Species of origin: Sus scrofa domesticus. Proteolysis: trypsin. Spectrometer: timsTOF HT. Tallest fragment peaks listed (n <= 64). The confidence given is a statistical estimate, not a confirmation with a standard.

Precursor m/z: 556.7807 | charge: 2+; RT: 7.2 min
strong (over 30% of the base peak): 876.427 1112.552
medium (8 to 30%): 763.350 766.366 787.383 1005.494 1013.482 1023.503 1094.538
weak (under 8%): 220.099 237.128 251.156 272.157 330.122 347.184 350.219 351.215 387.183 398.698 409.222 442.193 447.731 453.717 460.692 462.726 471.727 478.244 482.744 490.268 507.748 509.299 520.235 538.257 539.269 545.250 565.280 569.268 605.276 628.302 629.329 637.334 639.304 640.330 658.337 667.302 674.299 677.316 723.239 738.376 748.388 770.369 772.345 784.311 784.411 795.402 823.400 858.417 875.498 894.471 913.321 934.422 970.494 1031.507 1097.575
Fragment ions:
* 1112.55 = parent
* 876.43 = y8
* 1013.48 = y9
* 1023.50 = b9
* 763.35 = y7
* 766.37 = b7
* 1005.49 = b9-H2O
* 858.42 = y8-H2O
* 350.22 = b3
* 490.27 = b5-H2O
* 605.28 = y5
* 637.33 = b6
* 894.47 = b8
* 387.18 = internal-EEK
* 738.38 = a7
* 447.73 = b8++
* 272.16 = internal-LSA
Possible sequences:
1. VHLSAEEKEA	0.99
PTMs: none; Chemical formula: C47H77N13O18; Monoisotopic mass: 1111.5510 Da; Bond coverage: 8 of 9; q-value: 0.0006; Measured neutral mass: 1111.547 Da; Cleavage: one end was not made by the enzyme